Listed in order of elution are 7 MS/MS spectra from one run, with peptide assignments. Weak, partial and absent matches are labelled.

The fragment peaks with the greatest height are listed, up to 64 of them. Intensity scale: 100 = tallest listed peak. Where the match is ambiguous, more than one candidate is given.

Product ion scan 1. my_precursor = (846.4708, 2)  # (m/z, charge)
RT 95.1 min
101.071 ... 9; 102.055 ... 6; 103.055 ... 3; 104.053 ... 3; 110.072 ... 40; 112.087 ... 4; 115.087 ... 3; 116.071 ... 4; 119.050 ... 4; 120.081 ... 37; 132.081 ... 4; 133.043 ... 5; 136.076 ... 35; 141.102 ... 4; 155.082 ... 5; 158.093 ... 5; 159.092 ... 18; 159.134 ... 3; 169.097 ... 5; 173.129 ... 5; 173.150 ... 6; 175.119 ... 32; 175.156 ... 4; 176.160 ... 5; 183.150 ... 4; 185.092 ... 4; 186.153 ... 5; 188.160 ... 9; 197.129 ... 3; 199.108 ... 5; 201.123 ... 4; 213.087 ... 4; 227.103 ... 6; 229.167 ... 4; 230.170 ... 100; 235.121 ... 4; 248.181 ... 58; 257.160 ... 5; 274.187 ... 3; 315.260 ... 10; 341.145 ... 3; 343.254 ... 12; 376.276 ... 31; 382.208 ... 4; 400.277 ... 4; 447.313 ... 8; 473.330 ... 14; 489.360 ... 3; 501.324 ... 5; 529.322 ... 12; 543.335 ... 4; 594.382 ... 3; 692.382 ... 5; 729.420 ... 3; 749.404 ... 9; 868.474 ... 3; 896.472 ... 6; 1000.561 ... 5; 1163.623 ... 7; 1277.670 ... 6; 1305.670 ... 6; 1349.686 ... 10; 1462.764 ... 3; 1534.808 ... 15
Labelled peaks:
mz,ion
175.119,y1 +R
274.187,y2 +V
1000.561,y9
1163.623,y10 +Y
1349.686,y12 +GE
343.254,b1 +[+229.1629]-L
400.277,b2 +G
529.322,b3 +E
692.382,b4 +Y
749.404,b5 +G
896.472,b6 +F
1305.670,b10
158.093,y1-NH3
257.160,y2-NH3
315.260,a1
501.324,a3
868.474,a6
1277.670,a10
101.071,immonium Q
102.055,immonium E
112.087,immonium R-NH3
120.081,immonium F
136.076,immonium Y
230.170,intact tag
Call: [+229.1629]-LGEYGFQN[-17.0265]ALIVR, probability 0.50; or [+229.1629]-LGEYGFQ[-17.0265]NALIVR, probability 0.20; or other, probability 0.30

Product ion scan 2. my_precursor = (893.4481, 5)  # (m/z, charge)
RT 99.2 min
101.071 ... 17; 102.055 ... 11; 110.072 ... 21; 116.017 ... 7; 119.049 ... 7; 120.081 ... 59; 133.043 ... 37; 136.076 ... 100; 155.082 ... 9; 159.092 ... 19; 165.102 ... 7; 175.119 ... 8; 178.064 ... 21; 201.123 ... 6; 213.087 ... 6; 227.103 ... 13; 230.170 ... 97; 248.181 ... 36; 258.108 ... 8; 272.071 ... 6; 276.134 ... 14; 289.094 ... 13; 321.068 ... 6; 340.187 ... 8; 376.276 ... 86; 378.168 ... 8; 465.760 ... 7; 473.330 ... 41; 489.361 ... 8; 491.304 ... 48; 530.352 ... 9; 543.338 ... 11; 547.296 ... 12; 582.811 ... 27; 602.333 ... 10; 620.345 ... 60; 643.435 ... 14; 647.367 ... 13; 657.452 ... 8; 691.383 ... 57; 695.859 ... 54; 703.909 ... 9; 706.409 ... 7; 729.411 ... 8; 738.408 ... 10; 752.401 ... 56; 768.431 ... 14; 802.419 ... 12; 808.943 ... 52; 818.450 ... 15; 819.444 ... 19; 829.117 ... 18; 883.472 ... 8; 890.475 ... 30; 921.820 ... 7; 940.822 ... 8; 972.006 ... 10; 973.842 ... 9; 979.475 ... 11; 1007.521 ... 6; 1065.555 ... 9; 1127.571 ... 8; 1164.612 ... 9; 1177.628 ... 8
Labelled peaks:
mz,ion
376.276,y1 +K[+229.1629]
491.304,y2 +D
620.345,y3 +E
691.383,y4 +A
819.444,y5 +Q
979.475,y6 +C[+57.0215]
465.760,b5^2
547.296,b6^2 +Y
1164.612,b7 +A
582.811,b7^2
695.859,b9^2 +PE
752.401,b10^2 +L
808.943,b11^2 +L
890.475,b12^2 +Y
972.006,b13^2 +Y
1007.521,b14^2 +A
829.117,b16^3 +NK[+229.1629]
883.472,b17^3 +Y
602.333,y3-H2O
802.419,y5-NH3
227.103,PE internal
258.108,QE internal
276.134,FQ internal
321.068,C[+57.0215]C[+57.0215] internal
340.187,PEL internal
706.409,YANK[+229.1629] internal
101.071,immonium Q
102.055,immonium E
110.072,immonium H
120.081,immonium F
133.043,immonium C(cam)
136.076,immonium Y
230.170,intact tag
Call: [+229.1629]-RHPYFYAPELLYYANK[+229.1629]YNGVFQEC[+57.0215]C[+57.0215]QAEDK[+229.1629] isolated at M+2, probability 0.75; or [+229.1629]-RHPYFYAPELLYYANK[+229.1629]YN[+0.9840]GVFQEC[+57.0215]C[+57.0215]QAEDK[+229.1629] isolated at M+1, probability 0.20

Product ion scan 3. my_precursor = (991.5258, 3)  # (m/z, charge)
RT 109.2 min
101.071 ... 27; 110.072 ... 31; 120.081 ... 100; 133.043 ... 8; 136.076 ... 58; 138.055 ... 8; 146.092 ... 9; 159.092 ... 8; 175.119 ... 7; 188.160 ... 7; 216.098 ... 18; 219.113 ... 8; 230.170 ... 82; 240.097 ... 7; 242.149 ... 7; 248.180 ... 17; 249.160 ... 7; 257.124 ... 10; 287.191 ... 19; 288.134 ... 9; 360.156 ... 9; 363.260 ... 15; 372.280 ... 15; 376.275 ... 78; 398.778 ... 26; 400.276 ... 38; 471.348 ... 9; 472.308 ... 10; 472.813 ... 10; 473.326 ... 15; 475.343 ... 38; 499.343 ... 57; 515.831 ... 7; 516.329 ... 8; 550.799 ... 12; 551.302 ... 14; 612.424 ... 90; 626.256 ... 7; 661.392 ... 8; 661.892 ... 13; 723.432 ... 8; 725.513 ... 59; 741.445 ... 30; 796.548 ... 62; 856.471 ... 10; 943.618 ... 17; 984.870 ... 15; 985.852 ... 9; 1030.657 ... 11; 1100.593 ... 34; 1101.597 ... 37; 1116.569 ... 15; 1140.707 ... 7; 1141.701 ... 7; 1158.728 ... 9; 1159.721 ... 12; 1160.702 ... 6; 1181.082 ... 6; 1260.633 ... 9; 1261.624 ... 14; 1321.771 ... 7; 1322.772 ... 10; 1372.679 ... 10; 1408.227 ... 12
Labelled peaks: no ion series assigned
Call: not identified

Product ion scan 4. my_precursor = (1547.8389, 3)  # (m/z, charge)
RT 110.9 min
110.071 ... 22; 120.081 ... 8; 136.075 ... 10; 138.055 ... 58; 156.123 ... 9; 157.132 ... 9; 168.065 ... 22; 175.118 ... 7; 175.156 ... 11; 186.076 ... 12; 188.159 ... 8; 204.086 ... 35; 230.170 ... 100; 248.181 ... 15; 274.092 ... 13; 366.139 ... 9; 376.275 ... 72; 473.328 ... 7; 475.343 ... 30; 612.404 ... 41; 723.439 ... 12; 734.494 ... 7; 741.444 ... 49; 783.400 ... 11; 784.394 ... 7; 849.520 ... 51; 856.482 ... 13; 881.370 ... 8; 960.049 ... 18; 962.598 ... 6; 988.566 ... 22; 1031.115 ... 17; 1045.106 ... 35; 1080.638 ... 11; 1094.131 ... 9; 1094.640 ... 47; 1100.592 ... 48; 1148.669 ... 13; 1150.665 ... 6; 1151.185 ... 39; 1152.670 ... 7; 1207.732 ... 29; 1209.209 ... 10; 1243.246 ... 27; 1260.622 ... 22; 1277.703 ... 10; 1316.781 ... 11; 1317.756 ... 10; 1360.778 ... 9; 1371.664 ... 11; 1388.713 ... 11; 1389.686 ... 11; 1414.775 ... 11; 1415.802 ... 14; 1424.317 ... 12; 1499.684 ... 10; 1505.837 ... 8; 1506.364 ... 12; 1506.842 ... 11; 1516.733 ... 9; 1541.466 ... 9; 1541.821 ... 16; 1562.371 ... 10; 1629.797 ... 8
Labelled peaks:
mz,ion
376.275,y1 +K[+229.1629]
475.343,y2 +V
612.404,y3 +H
741.444,y4 +E
856.482,y5 +D
1100.592,y7 +PF
1260.622,y8 +C[+57.0215]
1516.733,y10 +QQ
1629.797,y11 +L
734.494,b2 +[+229.1629]-FK[+229.1629]
849.520,b3 +D
962.598,b4 +L
1148.669,b6 +GE
1277.703,b7 +E
1414.775,b8 +H
960.049,b10^2 +FK[+229.1629]
988.566,b11^2 +G
1045.106,b12^2 +L
1094.640,b13^2 +V
1151.185,b14^2 +L
1207.732,b15^2 +I
1243.246,b16^2 +A
1316.781,b17^2 +F
1424.317,b19^2 +SQ
1505.837,b20^2 +Y
1562.371,b21^2 +L
723.439,y4-H2O
1371.664,y9-NH3
1415.802,b19-NH3^2
110.071,immonium H
120.081,immonium F
136.075,immonium Y
230.170,intact tag
Call: [+229.1629]-FK[+229.1629]DLGEEHFK[+229.1629]GLVLIAFSQYLQQC[+57.0215]PFDEHVK[+229.1629] isolated at M+2, probability 0.80; or [+229.1629]-FK[+229.1629]DLGEEHFK[+229.1629]GLVLIAFSQYLQQ[+0.9840]C[+57.0215]PFDEHVK[+229.1629] isolated at M+1, probability 0.10

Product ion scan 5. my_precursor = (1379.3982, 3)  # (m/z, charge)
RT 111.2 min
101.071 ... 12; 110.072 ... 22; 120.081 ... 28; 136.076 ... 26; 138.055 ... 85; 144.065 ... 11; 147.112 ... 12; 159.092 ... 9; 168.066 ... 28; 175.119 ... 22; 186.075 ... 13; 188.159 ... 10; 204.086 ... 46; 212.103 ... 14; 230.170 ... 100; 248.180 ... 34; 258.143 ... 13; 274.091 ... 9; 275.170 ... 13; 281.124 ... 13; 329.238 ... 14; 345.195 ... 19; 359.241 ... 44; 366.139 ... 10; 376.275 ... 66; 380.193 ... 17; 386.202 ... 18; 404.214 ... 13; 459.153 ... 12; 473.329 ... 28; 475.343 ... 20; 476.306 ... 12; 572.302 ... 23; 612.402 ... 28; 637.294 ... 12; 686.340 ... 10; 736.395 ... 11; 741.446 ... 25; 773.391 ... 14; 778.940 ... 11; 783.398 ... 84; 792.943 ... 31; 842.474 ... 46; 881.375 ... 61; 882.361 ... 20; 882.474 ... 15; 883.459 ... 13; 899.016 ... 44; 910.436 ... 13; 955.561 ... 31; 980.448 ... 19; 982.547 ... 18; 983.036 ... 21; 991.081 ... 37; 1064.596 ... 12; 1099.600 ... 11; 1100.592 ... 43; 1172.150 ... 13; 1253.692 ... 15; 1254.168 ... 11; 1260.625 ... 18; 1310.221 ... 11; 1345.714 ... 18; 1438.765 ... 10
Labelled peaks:
mz,ion
376.275,y1 +K[+229.1629]
475.343,y2 +V
612.402,y3 +H
741.446,y4 +E
1100.592,y7 +PFD
1260.625,y8 +C[+57.0215]
345.195,b1 +[+229.1629]-D
773.391,b5
910.436,b6 +H
736.395,b9^2 +FK[+229.1629]G
792.943,b10^2 +L
842.474,b11^2 +V
899.016,b12^2 +L
955.561,b13^2 +I
991.081,b14^2 +A
1064.596,b15^2 +F
1172.150,b17^2 +SQ
1253.692,b18^2 +Y
1310.221,b19^2 +L
1438.765,b21^2 +QQ[+0.9840]
686.340,y9-H2O^2
982.547,b14-NH3^2
1099.600,b16-NH3^2
101.071,immonium Q
110.072,immonium H
120.081,immonium F
136.076,immonium Y
230.170,intact tag
Call: [+229.1629]-DLGEEHFK[+229.1629]GLVLIAFSQYLQQ[+0.9840]C[+57.0215]PFDEHVK[+229.1629], probability 0.35; or [+229.1629]-DLGEEHFK[+229.1629]GLVLIAFSQYLQQC[+57.0215]PFDEHVK[+229.1629] isolated at M+1, probability 0.30; or [+229.1629]-DLGEEHFK[+229.1629]GLVLIAFSQYLQ[+0.9840]QC[+57.0215]PFDEHVK[+229.1629], probability 0.25

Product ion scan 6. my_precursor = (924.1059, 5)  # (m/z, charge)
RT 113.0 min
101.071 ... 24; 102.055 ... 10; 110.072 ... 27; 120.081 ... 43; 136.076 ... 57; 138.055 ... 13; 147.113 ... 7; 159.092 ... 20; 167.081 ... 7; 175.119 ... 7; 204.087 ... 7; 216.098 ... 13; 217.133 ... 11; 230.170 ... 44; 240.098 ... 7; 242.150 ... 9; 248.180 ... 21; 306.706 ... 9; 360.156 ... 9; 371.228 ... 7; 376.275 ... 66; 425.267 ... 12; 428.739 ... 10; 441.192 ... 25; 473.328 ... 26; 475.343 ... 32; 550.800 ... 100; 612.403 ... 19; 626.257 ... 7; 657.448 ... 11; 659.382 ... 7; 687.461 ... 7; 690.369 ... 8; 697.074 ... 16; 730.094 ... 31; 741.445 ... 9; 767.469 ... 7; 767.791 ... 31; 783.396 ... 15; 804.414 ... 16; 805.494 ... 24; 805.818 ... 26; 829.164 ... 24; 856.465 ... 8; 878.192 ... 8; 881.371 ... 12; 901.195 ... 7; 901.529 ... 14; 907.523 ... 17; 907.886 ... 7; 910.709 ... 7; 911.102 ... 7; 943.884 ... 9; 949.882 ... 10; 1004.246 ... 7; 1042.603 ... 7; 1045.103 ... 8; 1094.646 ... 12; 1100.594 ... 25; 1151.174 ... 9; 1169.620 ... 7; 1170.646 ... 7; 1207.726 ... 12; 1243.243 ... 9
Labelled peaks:
mz,ion
376.275,y1 +K[+229.1629]
475.343,y2 +V
612.403,y3 +H
306.706,y3^2
856.465,y5 +ED
428.739,y5^2
1100.594,y7 +PF
550.800,y7^2
425.267,b3^2 +[+229.1629]-FK[+229.1629]D
626.257,PFEDH internal
101.071,immonium Q
102.055,immonium E
110.072,immonium H
120.081,immonium F
136.076,immonium Y
230.170,intact tag
Call: [+229.1629]-FK[+229.1629]DLGEEN[+0.9840]FK[+229.1629]ALVLIAFAQYLQQC[+57.0215]PFEDHVK[+229.1629] isolated at M+1, probability 0.35; or [+229.1629]-FK[+229.1629]DLGEENFK[+229.1629]ALVLIAFAQYLQ[+0.9840]QC[+57.0215]PFEDHVK[+229.1629] isolated at M+1, probability 0.05; or [+229.1629]-FK[+229.1629]DLGEENFK[+229.1629]ALVLIAFAQ[+0.9840]YLQQC[+57.0215]PFEDHVK[+229.1629] isolated at M+1, probability 0.05; or [+229.1629]-FK[+229.1629]DLGEENFK[+229.1629]ALVLIAFAQYLQQ[+0.9840]C[+57.0215]PFEDHVK[+229.1629] isolated at M+1, probability 0.05; or other, probability 0.50

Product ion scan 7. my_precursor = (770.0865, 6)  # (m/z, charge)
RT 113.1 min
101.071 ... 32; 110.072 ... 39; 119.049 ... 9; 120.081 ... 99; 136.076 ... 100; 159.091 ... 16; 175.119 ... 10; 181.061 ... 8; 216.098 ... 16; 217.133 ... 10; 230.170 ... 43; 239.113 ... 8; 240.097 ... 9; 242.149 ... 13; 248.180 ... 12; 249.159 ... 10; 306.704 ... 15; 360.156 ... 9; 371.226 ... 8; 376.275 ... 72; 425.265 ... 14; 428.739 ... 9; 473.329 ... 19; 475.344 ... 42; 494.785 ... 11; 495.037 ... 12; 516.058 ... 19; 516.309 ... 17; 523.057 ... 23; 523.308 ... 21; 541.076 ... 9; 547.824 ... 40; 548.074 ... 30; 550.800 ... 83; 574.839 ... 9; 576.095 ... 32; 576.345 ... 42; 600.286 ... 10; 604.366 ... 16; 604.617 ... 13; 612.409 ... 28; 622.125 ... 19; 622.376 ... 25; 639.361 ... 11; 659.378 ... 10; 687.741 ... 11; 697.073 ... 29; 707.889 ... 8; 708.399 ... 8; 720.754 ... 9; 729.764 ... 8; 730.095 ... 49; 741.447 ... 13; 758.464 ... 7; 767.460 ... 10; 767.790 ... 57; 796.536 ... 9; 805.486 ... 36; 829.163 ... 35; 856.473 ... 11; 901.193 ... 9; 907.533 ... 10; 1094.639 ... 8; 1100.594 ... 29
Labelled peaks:
mz,ion
376.275,y1 +K[+229.1629]
475.344,y2 +V
612.409,y3 +H
306.704,y3^2
856.473,y5 +ED
428.739,y5^2
1100.594,y7 +PF
550.800,y7^2
425.265,b3^2 +[+229.1629]-FK[+229.1629]D
574.839,b6^2 +LGE
639.361,b7^2 +E
101.071,immonium Q
110.072,immonium H
120.081,immonium F
136.076,immonium Y
230.170,intact tag
Call: [+229.1629]-FK[+229.1629]DLGEEN[+0.9840]FK[+229.1629]ALVLIAFAQYLQQC[+57.0215]PFEDHVK[+229.1629], probability 0.45; or [+229.1629]-FK[+229.1629]DLGEENFK[+229.1629]ALVLIAFAQYLQQC[+57.0215]PFEDHVK[+229.1629] isolated at M+1, probability 0.15; or [+229.1629]-FK[+229.1629]DLGEENFK[+229.1629]ALVLIAFAQYLQ[+0.9840]QC[+57.0215]PFEDHVK[+229.1629], probability 0.10; or [+229.1629]-FK[+229.1629]DLGEENFK[+229.1629]ALVLIAFAQ[+0.9840]YLQQC[+57.0215]PFEDHVK[+229.1629], probability 0.10; or other, probability 0.20

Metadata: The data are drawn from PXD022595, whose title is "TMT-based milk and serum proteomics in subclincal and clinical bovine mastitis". Biological source: Bos taurus. Sample details: material: serum. Protease: trypsin. Acquired on Q Exactive.